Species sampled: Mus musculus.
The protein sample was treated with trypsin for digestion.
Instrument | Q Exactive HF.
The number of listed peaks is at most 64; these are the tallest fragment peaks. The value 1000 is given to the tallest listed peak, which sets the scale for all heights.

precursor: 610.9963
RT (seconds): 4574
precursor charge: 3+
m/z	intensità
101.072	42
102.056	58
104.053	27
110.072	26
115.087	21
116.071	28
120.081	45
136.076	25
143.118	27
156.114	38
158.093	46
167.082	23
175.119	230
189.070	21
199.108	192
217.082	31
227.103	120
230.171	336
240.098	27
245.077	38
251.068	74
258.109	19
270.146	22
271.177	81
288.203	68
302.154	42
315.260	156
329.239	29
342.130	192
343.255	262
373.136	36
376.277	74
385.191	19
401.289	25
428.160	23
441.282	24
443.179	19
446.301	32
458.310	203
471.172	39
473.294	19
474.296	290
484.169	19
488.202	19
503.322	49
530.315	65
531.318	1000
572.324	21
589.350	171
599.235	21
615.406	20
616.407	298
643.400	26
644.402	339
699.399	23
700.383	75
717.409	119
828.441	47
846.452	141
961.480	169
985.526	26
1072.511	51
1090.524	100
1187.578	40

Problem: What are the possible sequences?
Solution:
1. [TMT6plex]-IMGIPEDEQMGLLR, 99%

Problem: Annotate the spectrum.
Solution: b3 = 531.318; b4 = 644.402; intact tag = 230.171; a4 = 616.407; b2 = 474.296; b1 = 343.255; y1 = 175.119; y4 = 458.310; internal PED = 342.130; internal PE-CO = 199.108; y5 = 589.350; y8 = 961.480; a1 = 315.260; y7 = 846.452; internal PE = 227.103; y6 = 717.409; y9 = 1090.524; y2-NH3 = 271.177; y6-NH3 = 700.383; y2 = 288.203; Imm-E = 102.056; y9-H2O = 1072.511; a3 = 503.322; y7-H2O = 828.441; y1-NH3 = 158.093; internal MGI = 302.154; Imm-Q = 101.072; y10 = 1187.578; internal PEDE = 471.172; internal ED = 245.077; internal DEQ = 373.136; a2 = 446.301; internal ED-CO = 217.082; Imm-M = 104.053; internal EQ-H2O = 240.098; b7 = 985.526; y3 = 401.289; y4-NH3 = 441.282; internal MG = 189.070; internal PEDEQ = 599.235; y5-NH3 = 572.324; internal EQ = 258.109

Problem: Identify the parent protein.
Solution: Myosin-9 (Myh9, Q8VDD5), residues 328 to 341.